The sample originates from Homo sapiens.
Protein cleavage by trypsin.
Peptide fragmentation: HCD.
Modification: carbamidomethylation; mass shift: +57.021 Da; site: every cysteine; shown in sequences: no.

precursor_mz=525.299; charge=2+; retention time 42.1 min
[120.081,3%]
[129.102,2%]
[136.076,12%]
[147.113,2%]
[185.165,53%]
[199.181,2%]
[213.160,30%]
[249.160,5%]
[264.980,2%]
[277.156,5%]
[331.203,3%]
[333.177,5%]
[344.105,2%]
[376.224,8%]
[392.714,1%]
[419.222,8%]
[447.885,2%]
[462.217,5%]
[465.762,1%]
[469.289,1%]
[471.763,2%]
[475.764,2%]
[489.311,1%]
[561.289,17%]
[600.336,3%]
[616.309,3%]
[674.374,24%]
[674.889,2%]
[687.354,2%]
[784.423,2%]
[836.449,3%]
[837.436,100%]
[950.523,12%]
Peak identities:
  147.113 y_1 +K
  333.177 y_3 +GE
  462.217 y_4 +Q(+0.98)
  561.289 y_5 +V
  674.374 y_6 +L
  837.436 y_7 +Y
  419.222 y_7^2+
  950.523 y_8 +L
  475.764 y_8^2+
  213.160 b_2 +VL
  376.224 b_3 +Y
  489.311 b_4 +L
  129.102 y_1-H2O
  185.165 a_2
  249.160 LY-CO internal
  277.156 LY internal
  136.076 Imm-Y
Call: VLYLVQ(+0.98)GEK
Match confidence: near certain, 99%
Molecular formula: C49H80N10O15
Bonds covered: 7 of 8
Precursor neutral mass: 1048.583 Da
Stretches of unproven order: G7-E8